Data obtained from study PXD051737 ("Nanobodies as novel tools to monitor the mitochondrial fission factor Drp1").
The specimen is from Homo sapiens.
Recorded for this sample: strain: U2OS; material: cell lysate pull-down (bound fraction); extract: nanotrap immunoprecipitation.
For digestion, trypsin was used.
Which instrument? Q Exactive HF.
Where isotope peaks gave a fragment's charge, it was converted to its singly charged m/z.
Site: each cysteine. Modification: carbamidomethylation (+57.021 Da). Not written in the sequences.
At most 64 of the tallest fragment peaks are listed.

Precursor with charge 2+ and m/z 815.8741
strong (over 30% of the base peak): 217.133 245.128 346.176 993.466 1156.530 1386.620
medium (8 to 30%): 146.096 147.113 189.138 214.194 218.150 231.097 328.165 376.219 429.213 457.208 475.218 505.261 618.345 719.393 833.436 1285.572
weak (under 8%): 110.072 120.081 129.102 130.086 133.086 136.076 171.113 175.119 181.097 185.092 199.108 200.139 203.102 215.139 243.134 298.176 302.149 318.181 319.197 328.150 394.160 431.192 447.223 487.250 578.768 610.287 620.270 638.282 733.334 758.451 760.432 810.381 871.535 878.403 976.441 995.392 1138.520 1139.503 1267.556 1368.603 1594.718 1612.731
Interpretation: (+26)-FATEYCNTIEGTAK 55%
Fragment annotation:
ion	m/z
y1	147.113
y2	218.150
y3	319.197
y4	376.219
y5	505.261
y6	618.345
y7	719.393
y8	833.436
y9	993.466
y10	1156.530
y10^2	578.768
y11	1285.572
y12	1386.620
b2	245.128
b3	346.176
b4	475.218
b5	638.282
y1-H2O	129.102
y1-NH3	130.086
y2-H2O	200.139
y5-H2O	487.250
y9-NH3	976.441
y10-H2O	1138.520
y10-NH3	1139.503
y11-H2O	1267.556
y12-H2O	1368.603
b3-H2O	328.165
b4-H2O	457.208
b5-H2O	620.270
b8-H2O	995.392
a1	146.096
a2	217.133
a3	318.181
a4	447.223
a5	610.287
TE-CO internal	203.102
TI internal	215.139
TE internal	231.097
IE internal	243.134
TEY internal	394.160
immonium F	120.081
immonium Y	136.076